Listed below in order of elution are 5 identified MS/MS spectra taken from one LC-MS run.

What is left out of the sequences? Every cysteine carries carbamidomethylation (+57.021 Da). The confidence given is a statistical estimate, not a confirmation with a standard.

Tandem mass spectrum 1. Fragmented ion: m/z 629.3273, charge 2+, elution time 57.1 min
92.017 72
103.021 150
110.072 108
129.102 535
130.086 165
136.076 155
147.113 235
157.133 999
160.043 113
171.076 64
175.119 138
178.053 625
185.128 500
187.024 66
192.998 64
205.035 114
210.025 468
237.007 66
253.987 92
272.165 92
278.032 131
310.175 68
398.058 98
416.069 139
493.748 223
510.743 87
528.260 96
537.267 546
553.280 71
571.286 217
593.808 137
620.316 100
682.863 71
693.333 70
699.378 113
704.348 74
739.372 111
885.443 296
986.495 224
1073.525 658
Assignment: ALSTGEKGFGYK (99%)
Molecular formula: C57H88N14O18
Precursor mass error: -0.0 ppm
Bond coverage: 8 of 11
Order taken from the database: G5-E6, G8-G10
Peak assignments: {"147.113": "y1", "310.175": "y2", "571.286": "y5", "699.378": "y6", "885.443": "y8", "986.495": "y9", "493.748": "y9(2+)", "1073.525": "y10", "537.267": "y10(2+)", "593.808": "y11(2+)", "185.128": "b2", "129.102": "y1-H2O", "130.086": "y1-NH3", "528.260": "y10-H2O(2+)", "157.133": "a2", "620.316": "precursor-H2O(2+)", "136.076": "immonium Y"}

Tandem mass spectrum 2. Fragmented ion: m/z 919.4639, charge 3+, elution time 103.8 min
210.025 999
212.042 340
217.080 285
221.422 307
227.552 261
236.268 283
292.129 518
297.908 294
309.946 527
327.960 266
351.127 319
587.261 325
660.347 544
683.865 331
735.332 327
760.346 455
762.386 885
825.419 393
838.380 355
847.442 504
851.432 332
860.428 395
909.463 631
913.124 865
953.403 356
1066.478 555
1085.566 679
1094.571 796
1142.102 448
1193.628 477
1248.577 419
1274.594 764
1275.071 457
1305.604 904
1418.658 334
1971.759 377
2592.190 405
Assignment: SEEQLKEEGIEYKVGKFPFAANSR (90%)
Molecular formula: C123H190N32O40
Precursor mass error: -4.3 ppm
Bond coverage: 8 of 23
Source protein: Dihydrolipoyl dehydrogenase, mitochondrial (DLD, P09622)
Residues: 405-428
Order taken from the database: S1-E2, E3-Q4, K6-K13, P18-R24
Peak assignments: {"762.386": "y7", "909.463": "y8", "1094.571": "y10", "1193.628": "y11", "1085.566": "y19(2+)", "1142.102": "y20(2+)", "847.442": "y22(3+)", "217.080": "b2", "587.261": "b5", "860.428": "b15(2+)", "1418.658": "b12-NH3", "851.432": "b15-H2O(2+)"}

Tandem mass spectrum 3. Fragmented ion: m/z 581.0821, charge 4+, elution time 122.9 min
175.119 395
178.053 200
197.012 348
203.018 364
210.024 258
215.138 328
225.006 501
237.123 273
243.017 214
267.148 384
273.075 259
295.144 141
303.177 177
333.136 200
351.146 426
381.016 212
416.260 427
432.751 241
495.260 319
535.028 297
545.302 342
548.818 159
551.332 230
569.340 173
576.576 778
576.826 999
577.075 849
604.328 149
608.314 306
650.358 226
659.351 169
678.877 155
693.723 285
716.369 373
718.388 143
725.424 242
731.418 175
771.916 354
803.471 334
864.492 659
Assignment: ELIRGPIWLRGWKGNELQR (99%)
Molecular formula: C106H169N33O26
Precursor mass error: +3.3 ppm
Bond coverage: 11 of 18
Source protein: Large ribosomal subunit protein mL51 (MRPL51, Q4U2R6)
Residues: 72-90
Order taken from the database: I3-G5, P6-I7, L9-K13
Peak assignments: {"175.119": "y1", "303.177": "y2", "416.260": "y3", "545.302": "y4", "659.351": "y5", "716.369": "y6", "678.877": "y11(2+)", "771.916": "y12(2+)", "693.723": "y17(3+)", "731.418": "y18(3+)", "548.818": "y18(4+)", "569.340": "b5", "803.471": "b13(2+)", "551.332": "b5-H2O", "215.138": "a2", "576.576": "precursor-H2O(4+)", "576.826": "precursor-NH3(4+)", "577.075": "precursor-NH3(4+) iso1"}

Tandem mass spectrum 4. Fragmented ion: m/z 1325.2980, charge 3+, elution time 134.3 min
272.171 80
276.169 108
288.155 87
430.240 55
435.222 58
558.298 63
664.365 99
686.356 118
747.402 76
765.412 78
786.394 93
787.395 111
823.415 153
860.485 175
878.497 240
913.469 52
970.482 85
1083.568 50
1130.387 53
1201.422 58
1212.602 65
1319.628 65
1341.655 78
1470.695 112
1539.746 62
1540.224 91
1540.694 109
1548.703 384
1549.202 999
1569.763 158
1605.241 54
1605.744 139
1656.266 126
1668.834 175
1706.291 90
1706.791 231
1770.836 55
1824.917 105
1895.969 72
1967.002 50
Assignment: STVFKTTIPEEEEEEEEAAGVVVEEELFHQQGTPR (99%)
Molecular formula: C172H265N43O65
Precursor mass error: -0.8 ppm
Bond coverage: 21 of 34
Source protein: Lamin-B1 (LMNB1, P20700)
Residues: 543-577
Order taken from the database: S1-V3, P9-E17, G20-V21, G32-T33, P34-R35
Peak assignments: {"272.171": "y2", "430.240": "y4", "558.298": "y5", "686.356": "y6", "823.415": "y7", "970.482": "y8", "1083.568": "y9", "1212.602": "y10", "1341.655": "y11", "1470.695": "y12", "1569.763": "y13", "1668.834": "y14", "1824.917": "y16", "1895.969": "y17", "1967.002": "y18", "1548.703": "y27(2+)", "1605.241": "y28(2+)", "1706.291": "y30(2+)", "288.155": "b3", "435.222": "b4", "664.365": "b6", "765.412": "b7", "878.497": "b8", "747.402": "b7-H2O", "860.485": "b8-H2O", "1319.628": "precursor-NH3(3+)", "276.169": "internal FK", "1549.202": "y27(2+) iso1", "1605.744": "y28(2+) iso1", "1706.791": "y30(2+) iso1"}

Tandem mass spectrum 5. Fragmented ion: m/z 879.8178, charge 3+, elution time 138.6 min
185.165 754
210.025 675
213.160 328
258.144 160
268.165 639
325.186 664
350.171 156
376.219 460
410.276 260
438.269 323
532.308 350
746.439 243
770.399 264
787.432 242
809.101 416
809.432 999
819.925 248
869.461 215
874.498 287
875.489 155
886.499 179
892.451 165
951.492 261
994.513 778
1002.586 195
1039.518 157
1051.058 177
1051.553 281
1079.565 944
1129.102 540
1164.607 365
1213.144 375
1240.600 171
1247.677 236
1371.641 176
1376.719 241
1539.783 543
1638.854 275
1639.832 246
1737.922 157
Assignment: VLPAVGISYVVYENMKQTLGVTQK (99%)
Molecular formula: C120H197N29O35S
Precursor mass error: +2.6 ppm
Bond coverage: 16 of 23
Source protein: Mitochondrial adenyl nucleotide antiporter SLC25A24 (SLC25A24, Q6NUK1)
Residues: 454-477
Order taken from the database: V1-L2, S8-Y9, N14-M15, T18-L19, G20-V21, T22-K24
Peak assignments: {"376.219": "y3", "532.308": "y5", "746.439": "y7", "874.498": "y8", "1002.586": "y9", "1247.677": "y11", "1376.719": "y12", "1539.783": "y13", "770.399": "y13(2+)", "1638.854": "y14", "819.925": "y14(2+)", "1737.922": "y15", "869.461": "y15(2+)", "994.513": "y17(2+)", "1051.058": "y18(2+)", "1079.565": "y19(2+)", "1129.102": "y20(2+)", "1164.607": "y21(2+)", "1213.144": "y22(2+)", "809.101": "y22(3+)", "213.160": "b2", "258.144": "y2-NH3", "185.165": "a2", "268.165": "internal PAV", "325.186": "internal PAVG", "350.171": "internal SYV", "438.269": "internal PAVGI", "809.432": "y22(3+) iso1", "1051.553": "y18(2+) iso1"}

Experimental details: The study covers Homo sapiens and Mus musculus. The sample was digested using trypsin. MS used: Q Exactive.